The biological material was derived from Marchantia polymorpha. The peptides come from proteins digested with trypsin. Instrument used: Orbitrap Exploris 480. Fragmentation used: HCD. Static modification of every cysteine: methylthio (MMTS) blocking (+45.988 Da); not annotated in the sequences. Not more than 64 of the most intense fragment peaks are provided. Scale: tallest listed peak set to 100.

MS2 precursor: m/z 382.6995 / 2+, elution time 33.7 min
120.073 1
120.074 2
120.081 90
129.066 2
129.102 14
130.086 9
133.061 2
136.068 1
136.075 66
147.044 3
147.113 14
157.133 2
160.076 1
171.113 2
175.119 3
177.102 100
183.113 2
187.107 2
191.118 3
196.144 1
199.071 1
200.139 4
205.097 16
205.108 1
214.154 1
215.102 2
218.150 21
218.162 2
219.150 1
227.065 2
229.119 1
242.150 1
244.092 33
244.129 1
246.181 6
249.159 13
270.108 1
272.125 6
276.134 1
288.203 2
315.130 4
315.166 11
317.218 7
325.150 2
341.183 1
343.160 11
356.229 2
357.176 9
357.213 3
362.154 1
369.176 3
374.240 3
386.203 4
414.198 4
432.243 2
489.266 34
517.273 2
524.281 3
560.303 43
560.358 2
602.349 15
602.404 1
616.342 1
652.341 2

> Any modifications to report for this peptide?
Nope.

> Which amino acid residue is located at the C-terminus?
Lysine (K)

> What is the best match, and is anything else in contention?
1) GFAGDVAK, 0.99

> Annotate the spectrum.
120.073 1 n/a
120.074 2 n/a
120.081 90 immonium F
129.066 2 int. AG
129.102 14 y1-H2O
130.086 9 y1-NH3
133.061 2 n/a
136.068 1 n/a
136.075 66 n/a
147.044 3 n/a
147.113 14 y1
157.133 2 n/a
160.076 1 n/a
171.113 2 int. VA
175.119 3 n/a
177.102 100 a2
183.113 2 n/a
187.107 2 int. DV-CO
191.118 3 n/a
196.144 1 n/a
199.071 1 n/a
200.139 4 y2-H2O
205.097 16 b2
205.108 1 n/a
214.154 1 n/a
215.102 2 int. DV
218.150 21 y2
218.162 2 n/a
219.150 1 n/a
227.065 2 n/a
229.119 1 n/a
242.150 1 n/a
244.092 33 int. AGD
244.129 1 n/a
246.181 6 n/a
249.159 13 n/a
270.108 1 n/a
272.125 6 int. GDV
276.134 1 b3
288.203 2 n/a
315.130 4 n/a
315.166 11 n/a
317.218 7 y3
325.150 2 n/a
341.183 1 n/a
343.160 11 int. AGDV
356.229 2 n/a
357.176 9 n/a
357.213 3 n/a
362.154 1 n/a
369.176 3 n/a
374.240 3 n/a
386.203 4 n/a
414.198 4 n/a
432.243 2 y4
489.266 34 y5
517.273 2 n/a
524.281 3 n/a
560.303 43 y6
560.358 2 n/a
602.349 15 n/a
602.404 1 n/a
616.342 1 n/a
652.341 2 n/a

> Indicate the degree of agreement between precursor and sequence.
m/z calculated: 382.7005. Resulting error: -2.6 ppm.

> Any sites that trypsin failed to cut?
No missed sites.

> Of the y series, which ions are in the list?
y1, y2, y3, y4, y5 and y6.